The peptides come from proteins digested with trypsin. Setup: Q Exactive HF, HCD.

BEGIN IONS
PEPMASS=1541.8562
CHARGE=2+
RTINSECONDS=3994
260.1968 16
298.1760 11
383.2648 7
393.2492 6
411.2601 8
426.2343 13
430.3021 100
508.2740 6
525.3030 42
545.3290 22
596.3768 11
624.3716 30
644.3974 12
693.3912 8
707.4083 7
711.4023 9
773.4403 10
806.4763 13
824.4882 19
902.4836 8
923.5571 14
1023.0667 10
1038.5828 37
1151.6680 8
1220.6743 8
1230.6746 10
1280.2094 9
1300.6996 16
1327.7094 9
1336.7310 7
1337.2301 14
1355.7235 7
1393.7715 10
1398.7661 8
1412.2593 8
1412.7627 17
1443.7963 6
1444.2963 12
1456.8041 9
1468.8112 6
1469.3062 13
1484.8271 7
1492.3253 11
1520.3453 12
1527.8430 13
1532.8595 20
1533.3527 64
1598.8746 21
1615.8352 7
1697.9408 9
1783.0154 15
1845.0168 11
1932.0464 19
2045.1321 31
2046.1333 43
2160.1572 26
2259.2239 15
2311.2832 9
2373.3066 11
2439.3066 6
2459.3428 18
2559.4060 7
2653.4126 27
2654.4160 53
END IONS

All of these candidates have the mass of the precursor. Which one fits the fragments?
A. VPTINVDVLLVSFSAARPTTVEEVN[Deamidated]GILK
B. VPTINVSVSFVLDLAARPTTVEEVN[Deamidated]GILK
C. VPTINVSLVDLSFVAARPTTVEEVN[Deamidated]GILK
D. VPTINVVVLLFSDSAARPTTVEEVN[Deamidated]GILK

(C)
b and y ions with a match: 25 for A, 26 for B, 37 for C and 25 for D.

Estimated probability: 0.99
Fragment annotation:
ion	m/z
y2	260.1968
b3	298.1760
a4	383.2648
b4-H2O	393.2492
b4	411.2601
PTIN internal	426.2343
y4	430.3021
b5-NH3	508.2740
b5	525.3030
y5	545.3290
a6	596.3768
b6	624.3716
y6	644.3974
b7-H2O	693.3912
b7	711.4023
y7	773.4403
b8-H2O	806.4763
b8	824.4882
y8	902.4836
b9	923.5571
y19++	1023.0667
b10	1038.5828
b11	1151.6680
y12	1300.6996
y25++	1336.7310
y25++ M+1	1337.2301
b26++	1355.7235
b27++	1412.2593
b27++ M+1	1412.7627
y27++	1443.7963
y27++ M+1	1444.2963
y13	1456.8041
b28++	1468.8112
b28++ M+1	1469.3062
b14	1484.8271
y28++	1492.3253
y14	1527.8430
p-H2O++	1532.8595
p-NH3++	1533.3527
y15	1598.8746
y16	1697.9408
b17	1783.0154
y17	1845.0168
y18	1932.0464
y19	2045.1321
y19 M+1	2046.1333
y20	2160.1572
y21	2259.2239
b23	2439.3066
y23	2459.3428
b25	2653.4126
b25 M+1	2654.4160